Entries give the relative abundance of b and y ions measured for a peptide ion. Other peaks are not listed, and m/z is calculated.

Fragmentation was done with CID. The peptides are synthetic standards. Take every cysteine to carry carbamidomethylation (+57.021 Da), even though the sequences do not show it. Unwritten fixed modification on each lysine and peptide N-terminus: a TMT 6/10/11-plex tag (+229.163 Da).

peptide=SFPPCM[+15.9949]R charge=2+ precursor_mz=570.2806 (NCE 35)
mz 175.12; ab 11; ann y1
mz 290.12; ab 1; ann y4^2
mz 317.20; ab 32; ann b1
mz 322.15; ab 4; ann y2
mz 338.65; ab 7; ann y5^2
mz 412.18; ab 1; ann y6^2
mz 464.27; ab 100; ann b2
mz 482.18; ab 2; ann y3
mz 579.24; ab 4; ann y4
mz 658.38; ab 2; ann b4
mz 676.29; ab 75; ann y5
mz 818.41; ab 35; ann b5
mz 823.36; ab 20; ann y6
mz 965.44; ab 14; ann b6

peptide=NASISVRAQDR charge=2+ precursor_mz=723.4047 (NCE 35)
mz 344.21; ab 3; ann b1
mz 415.25; ab 2; ann b2
mz 479.29; ab 1; ann b7^2
mz 489.24; ab 4; ann y4
mz 502.28; ab 3; ann b3
mz 551.80; ab 1; ann y10^2
mz 578.84; ab 2; ann b9^2
mz 615.37; ab 4; ann b4
mz 636.35; ab 100; ann b10^2
mz 645.34; ab 21; ann y5
mz 702.40; ab 31; ann b5
mz 801.47; ab 2; ann b6
mz 957.57; ab 4; ann b7
mz 1156.66; ab 2; ann b9
mz 1271.69; ab 79; ann b10

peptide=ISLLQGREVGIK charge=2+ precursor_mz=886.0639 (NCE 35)
mz 343.25; ab 33; ann b1
mz 376.28; ab 83; ann y1
mz 430.29; ab 36; ann b2
mz 489.36; ab 28; ann y2
mz 494.31; ab 2; ann y7^2
mz 499.32; ab 2; ann b7^2
mz 543.37; ab 74; ann b3
mz 546.38; ab 79; ann y3
mz 558.34; ab 9; ann y8^2
mz 563.84; ab 7; ann b8^2
mz 613.38; ab 10; ann b9^2
mz 614.88; ab 14; ann y9^2
mz 641.89; ab 14; ann b10^2
mz 645.45; ab 57; ann y4
mz 656.45; ab 57; ann b4
mz 671.42; ab 21; ann y10^2
mz 698.43; ab 29; ann b11^2
mz 714.94; ab 24; ann y11^2
mz 774.49; ab 57; ann y5
mz 784.51; ab 47; ann b5
mz 841.53; ab 28; ann b6
mz 930.59; ab 9; ann y6
mz 987.61; ab 43; ann y7
mz 997.64; ab 41; ann b7
mz 1115.67; ab 29; ann y8
mz 1126.68; ab 43; ann b8
mz 1225.75; ab 48; ann b9
mz 1228.76; ab 43; ann y9
mz 1282.77; ab 40; ann b10
mz 1341.84; ab 21; ann y10
mz 1395.85; ab 100; ann b11
mz 1428.87; ab 98; ann y11

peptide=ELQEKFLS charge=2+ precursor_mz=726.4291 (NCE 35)
mz 359.21; ab 11; ann b1
mz 472.30; ab 7; ann b2
mz 543.83; ab 27; ann b5^2
mz 600.36; ab 10; ann b3
mz 617.37; ab 71; ann b6^2
mz 673.91; ab 100; ann b7^2
mz 729.40; ab 2; ann b4
mz 852.50; ab 7; ann y5
mz 980.56; ab 9; ann y6
mz 1093.65; ab 13; ann y7

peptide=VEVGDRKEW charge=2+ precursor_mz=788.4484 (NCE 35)
mz 329.24; ab 11; ann b1
mz 424.25; ab 11; ann y4^2
mz 443.25; ab 2; ann b6^2
mz 458.28; ab 27; ann b2
mz 557.35; ab 10; ann b3
mz 559.81; ab 23; ann y7^2
mz 614.37; ab 7; ann b4
mz 621.88; ab 9; ann b7^2
mz 624.33; ab 3; ann y8^2
mz 686.40; ab 100; ann b8^2
mz 691.40; ab 14; ann y3
mz 729.40; ab 87; ann b5
mz 847.50; ab 76; ann y4
mz 885.50; ab 7; ann b6
mz 962.53; ab 2; ann y5
mz 1019.55; ab 10; ann y6
mz 1118.62; ab 14; ann y7
mz 1247.66; ab 7; ann y8

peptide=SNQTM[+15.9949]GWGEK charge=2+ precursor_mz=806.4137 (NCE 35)
mz 376.28; ab 100; ann y1
mz 562.34; ab 100; ann y3
mz 660.35; ab 50; ann b4
mz 1236.55; ab 50; ann b9

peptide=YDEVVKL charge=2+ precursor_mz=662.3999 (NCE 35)
mz 344.25; ab 1; ann y4^2
mz 393.23; ab 17; ann b1
mz 408.77; ab 1; ann y5^2
mz 489.36; ab 38; ann y2
mz 508.26; ab 98; ann b2
mz 588.43; ab 40; ann y3
mz 596.85; ab 100; ann b6^2
mz 637.30; ab 41; ann b3
mz 687.50; ab 29; ann y4
mz 736.37; ab 34; ann b4
mz 816.54; ab 77; ann y5
mz 835.44; ab 34; ann b5
mz 931.57; ab 35; ann y6

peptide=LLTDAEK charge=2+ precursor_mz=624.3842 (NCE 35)
mz 343.25; ab 40; ann b1
mz 376.28; ab 32; ann y1
mz 456.34; ab 30; ann b2
mz 505.32; ab 10; ann y2
mz 557.39; ab 12; ann b3
mz 576.36; ab 100; ann y3
mz 672.41; ab 87; ann b4
mz 691.38; ab 20; ann y4
mz 743.45; ab 9; ann b5
mz 792.43; ab 43; ann y5
mz 872.49; ab 20; ann b6
mz 905.51; ab 46; ann y6

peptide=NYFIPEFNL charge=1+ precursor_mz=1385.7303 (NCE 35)
mz 507.28; ab 14; ann b2
mz 619.31; ab 5; ann y5
mz 654.34; ab 50; ann b3
mz 732.39; ab 3; ann y6
mz 767.43; ab 100; ann b4
mz 864.48; ab 2; ann b5
mz 993.52; ab 15; ann b6
mz 1140.59; ab 16; ann b7
mz 1254.64; ab 17; ann b8

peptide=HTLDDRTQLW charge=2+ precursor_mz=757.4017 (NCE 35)
mz 318.18; ab 3; ann y2
mz 367.23; ab 7; ann b1
mz 468.28; ab 3; ann b2
mz 534.79; ab 3; ann b7^2
mz 581.36; ab 10; ann b3
mz 598.81; ab 48; ann b8^2
mz 655.36; ab 100; ann b9^2
mz 696.39; ab 66; ann b4
mz 703.39; ab 28; ann y5
mz 811.41; ab 24; ann b5
mz 818.42; ab 62; ann y6
mz 933.44; ab 7; ann y7
mz 1046.53; ab 7; ann y8
mz 1147.57; ab 17; ann y9
mz 1196.62; ab 3; ann b8

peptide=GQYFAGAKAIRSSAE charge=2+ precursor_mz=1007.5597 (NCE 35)
mz 287.19; ab 5; ann b1
mz 415.25; ab 20; ann b2
mz 545.82; ab 3; ann y8^2
mz 549.26; ab 15; ann y5
mz 578.31; ab 35; ann b3
mz 581.34; ab 8; ann y9^2
mz 609.85; ab 6; ann y10^2
mz 641.37; ab 17; ann b8^2
mz 645.37; ab 12; ann y11^2
mz 662.35; ab 9; ann y6
mz 676.89; ab 14; ann b9^2
mz 718.91; ab 8; ann y12^2
mz 725.38; ab 49; ann b4
mz 733.38; ab 66; ann y7
mz 796.42; ab 32; ann b5
mz 800.44; ab 9; ann y13^2
mz 811.48; ab 58; ann b11^2
mz 853.44; ab 26; ann b6
mz 855.00; ab 22; ann b12^2
mz 864.47; ab 12; ann y14^2
mz 898.51; ab 58; ann b13^2
mz 924.48; ab 28; ann b7
mz 934.03; ab 100; ann b14^2
mz 1090.64; ab 22; ann y8
mz 1161.68; ab 14; ann y9
mz 1218.70; ab 55; ann y10
mz 1281.74; ab 22; ann b8
mz 1289.74; ab 51; ann y11
mz 1352.77; ab 18; ann b9
mz 1436.81; ab 37; ann y12
mz 1465.86; ab 11; ann b10
mz 1599.87; ab 18; ann y13
mz 1727.93; ab 5; ann y14

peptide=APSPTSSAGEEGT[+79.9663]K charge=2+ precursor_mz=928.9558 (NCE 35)
mz 301.21; ab 41; ann b1
mz 376.28; ab 100; ann y1
mz 398.26; ab 4; ann b2
mz 485.29; ab 29; ann b3
mz 500.73; ab 2; ann y7^2
mz 544.25; ab 4; ann y8^2
mz 557.29; ab 3; ann y2
mz 582.34; ab 3; ann b4
mz 587.76; ab 10; ann y9^2
mz 614.31; ab 14; ann y3
mz 638.29; ab 28; ann y10^2
mz 683.39; ab 14; ann b5
mz 686.81; ab 11; ann y11^2
mz 730.33; ab 79; ann y12^2
mz 743.35; ab 9; ann y4
mz 770.42; ab 19; ann b6
mz 778.86; ab 26; ann y13^2
mz 857.46; ab 41; ann b7
mz 872.40; ab 25; ann y5
mz 929.42; ab 2; ann y6
mz 985.52; ab 10; ann b9
mz 1000.45; ab 12; ann y7
mz 1087.49; ab 11; ann y8
mz 1114.56; ab 40; ann b10
mz 1174.52; ab 9; ann y9
mz 1243.60; ab 50; ann b11
mz 1275.57; ab 12; ann y10
mz 1300.62; ab 14; ann b12
mz 1372.62; ab 17; ann y11
mz 1459.65; ab 40; ann y12
mz 1481.64; ab 10; ann b13
mz 1556.70; ab 41; ann y13

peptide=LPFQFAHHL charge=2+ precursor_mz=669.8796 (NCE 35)
mz 269.16; ab 17; ann y2
mz 343.25; ab 15; ann b1
mz 376.70; ab 2; ann y6^2
mz 406.22; ab 6; ann y3
mz 477.26; ab 3; ann y4
mz 535.80; ab 19; ann b7^2
mz 587.38; ab 3; ann b3
mz 604.33; ab 100; ann b8^2
mz 624.33; ab 4; ann y5
mz 715.43; ab 5; ann b4
mz 862.50; ab 6; ann b5
mz 933.54; ab 23; ann b6
mz 996.51; ab 21; ann y8
mz 1070.60; ab 44; ann b7

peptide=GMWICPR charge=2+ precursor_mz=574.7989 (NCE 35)
mz 175.12; ab 5; ann y1
mz 272.17; ab 20; ann y2
mz 273.15; ab 3; ann y4^2
mz 287.19; ab 22; ann b1
mz 418.23; ab 33; ann b2
mz 432.20; ab 16; ann y3
mz 545.29; ab 23; ann y4
mz 604.31; ab 73; ann b3
mz 717.40; ab 93; ann b4
mz 731.37; ab 37; ann y5
mz 862.41; ab 17; ann y6
mz 877.43; ab 100; ann b5
mz 974.48; ab 6; ann b6